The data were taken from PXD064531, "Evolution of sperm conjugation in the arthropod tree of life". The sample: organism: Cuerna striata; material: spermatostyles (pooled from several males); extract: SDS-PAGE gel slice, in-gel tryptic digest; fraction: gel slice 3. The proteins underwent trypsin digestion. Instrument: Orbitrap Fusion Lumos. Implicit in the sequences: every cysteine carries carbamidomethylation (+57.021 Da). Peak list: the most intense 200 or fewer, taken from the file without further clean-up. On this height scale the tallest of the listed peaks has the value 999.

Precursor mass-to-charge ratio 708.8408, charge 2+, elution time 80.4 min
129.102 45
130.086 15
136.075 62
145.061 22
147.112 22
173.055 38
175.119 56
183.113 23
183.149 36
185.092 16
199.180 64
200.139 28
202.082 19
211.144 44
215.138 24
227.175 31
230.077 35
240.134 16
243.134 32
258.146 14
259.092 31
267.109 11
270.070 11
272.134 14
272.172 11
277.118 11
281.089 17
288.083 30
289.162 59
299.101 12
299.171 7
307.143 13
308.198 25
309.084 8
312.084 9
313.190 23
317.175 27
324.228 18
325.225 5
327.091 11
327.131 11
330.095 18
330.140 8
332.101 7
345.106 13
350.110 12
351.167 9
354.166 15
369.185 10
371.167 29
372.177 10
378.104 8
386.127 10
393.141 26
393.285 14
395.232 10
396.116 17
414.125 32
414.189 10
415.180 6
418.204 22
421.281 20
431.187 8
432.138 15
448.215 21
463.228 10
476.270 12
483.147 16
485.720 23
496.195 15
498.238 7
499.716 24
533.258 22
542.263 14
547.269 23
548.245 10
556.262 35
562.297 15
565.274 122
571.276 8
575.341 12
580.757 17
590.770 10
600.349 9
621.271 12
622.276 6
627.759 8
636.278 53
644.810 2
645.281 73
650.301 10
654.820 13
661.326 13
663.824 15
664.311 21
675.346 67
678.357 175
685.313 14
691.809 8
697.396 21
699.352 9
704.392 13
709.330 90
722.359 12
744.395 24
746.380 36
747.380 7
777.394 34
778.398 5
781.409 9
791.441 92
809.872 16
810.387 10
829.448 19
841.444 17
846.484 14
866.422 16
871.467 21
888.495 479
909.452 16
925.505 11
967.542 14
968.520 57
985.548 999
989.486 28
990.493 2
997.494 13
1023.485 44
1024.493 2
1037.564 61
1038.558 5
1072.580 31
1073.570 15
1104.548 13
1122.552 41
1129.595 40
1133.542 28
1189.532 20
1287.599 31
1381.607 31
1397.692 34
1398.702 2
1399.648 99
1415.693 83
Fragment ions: 175.119 y1+ +R, 289.162 y2+ +N, 418.204 y3+ +E, 565.274 y4+ +F, 678.357 y5+ +L, 791.441 y6+ +L, 888.495 y7+ +P, 985.548 y8+ +P, 1072.580 y9+ +S, 1129.595 y10+ +G, 173.055 b2+ +DG, 288.083 b3+ +D, 345.106 b4+ +G, 432.138 b5+ +S, 272.134 y2-NH3+, 548.245 y4-NH3+, 661.326 y5-NH3+, 871.467 y7-NH3+, 967.542 y8-H2O+, 968.520 y8-NH3+, 270.070 b3-H2O+, 327.091 b4-H2O+, 414.125 b5-H2O+, 145.061 a2+, 183.149 PL-CO internal, 185.092 SP internal, 199.180 LL-CO internal, 211.144 PL internal, 227.175 LL internal, 230.077 GDG internal, 277.118 FE internal, 308.198 PPL internal, 324.228 PLL internal, 421.281 PPLL internal, 697.396 PPLLFE internal
Possible peptides: {"DGDGSPPLLFENR": "confident, 99%"}
Elemental formula: C61H93N17O22
Explained intensity: 55%
Cleavages seen: 11 of 12
Protein match: EF-hand domain-containing protein (g.14727, A0A1B6FQP4)
Residues whose order the peaks leave open: D1-G2